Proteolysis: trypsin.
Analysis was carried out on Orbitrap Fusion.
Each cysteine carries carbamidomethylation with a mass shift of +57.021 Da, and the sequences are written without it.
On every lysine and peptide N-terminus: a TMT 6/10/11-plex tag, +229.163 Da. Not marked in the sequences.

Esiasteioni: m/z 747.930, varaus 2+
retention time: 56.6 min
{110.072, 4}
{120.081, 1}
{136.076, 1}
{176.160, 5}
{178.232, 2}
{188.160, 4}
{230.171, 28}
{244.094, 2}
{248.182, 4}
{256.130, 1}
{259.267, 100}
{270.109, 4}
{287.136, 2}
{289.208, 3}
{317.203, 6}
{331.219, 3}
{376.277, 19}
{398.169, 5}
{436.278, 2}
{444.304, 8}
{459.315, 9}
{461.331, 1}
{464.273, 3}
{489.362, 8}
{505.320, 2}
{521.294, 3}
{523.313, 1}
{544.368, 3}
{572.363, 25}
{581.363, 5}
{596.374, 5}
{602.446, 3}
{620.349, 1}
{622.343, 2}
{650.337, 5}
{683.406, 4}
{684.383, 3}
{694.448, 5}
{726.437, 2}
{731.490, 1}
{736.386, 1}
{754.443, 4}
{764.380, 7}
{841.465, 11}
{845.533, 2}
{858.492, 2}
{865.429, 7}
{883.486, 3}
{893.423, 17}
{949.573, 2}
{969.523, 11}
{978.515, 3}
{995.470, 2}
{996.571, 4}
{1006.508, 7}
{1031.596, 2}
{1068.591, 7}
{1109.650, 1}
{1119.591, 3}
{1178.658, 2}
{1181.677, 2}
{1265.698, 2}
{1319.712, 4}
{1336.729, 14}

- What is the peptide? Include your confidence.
  SFGENEILK
Reliability: 99%
Alternative assignments: n/a

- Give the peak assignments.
  230.171	cleaved tag
376.277	y(1)
893.423	b(6)
489.362	y(2)
1006.508	b(7)
865.429	a(6)
764.380	b(5)
317.203	b(1)
650.337	b(4)
602.446	y(3)
289.208	a(1)
1119.591	b(8)
978.515	a(7)
464.273	b(2)
521.294	b(3)
622.343	a(4)
845.533	y(5)
1178.658	y(8)
1031.596	y(7)
436.278	a(2)
736.386	a(5)
731.490	y(4)
120.081	imm F

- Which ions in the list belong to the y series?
  y1, y2, y3, y4, y5, y7 and y8.